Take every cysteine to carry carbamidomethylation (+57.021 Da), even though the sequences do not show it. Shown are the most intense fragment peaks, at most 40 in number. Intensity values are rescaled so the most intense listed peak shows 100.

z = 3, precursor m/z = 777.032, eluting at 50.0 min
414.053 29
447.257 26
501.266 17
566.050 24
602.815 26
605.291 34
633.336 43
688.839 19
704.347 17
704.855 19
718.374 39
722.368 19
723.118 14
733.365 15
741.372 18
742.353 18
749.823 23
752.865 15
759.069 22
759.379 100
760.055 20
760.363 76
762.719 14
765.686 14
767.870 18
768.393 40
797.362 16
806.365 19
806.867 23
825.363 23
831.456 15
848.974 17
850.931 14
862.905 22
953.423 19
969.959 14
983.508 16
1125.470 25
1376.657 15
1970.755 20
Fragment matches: 605.29 (y5+) | 718.37 (y6+ +L) | 831.46 (y7+ +I) | 602.82 (y10++ +PFE) | 688.84 (y12++ +N(deam)G) | 752.87 (y13++ +Q) | 850.93 (y15++ +PV) | 825.36 (b8+) | 953.42 (b9+ +Q) | 1125.47 (b11+ +N(deam)G)
Proposed peptide: EPEADSPVQN(deam)GPFEILDVTDR
P(correct): 0.85
Modified residues: deamidation on N10
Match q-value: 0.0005
Species: Staphylococcus aureus
Observed mass: 2328.074 Da

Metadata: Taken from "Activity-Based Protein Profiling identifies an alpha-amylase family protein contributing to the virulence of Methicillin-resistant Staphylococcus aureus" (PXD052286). Taxonomy: Staphylococcus aureus. The sample: strain: USA300 JE2; material: cells; medium: tryptic soy agar with 100 mM MgCl2; time: 24 h growth; extract: streptavidin enrichment of probe-labelled proteins. Peptides were generated by digestion with trypsin. Instrument: LTQ Orbitrap; fragmentation: CID.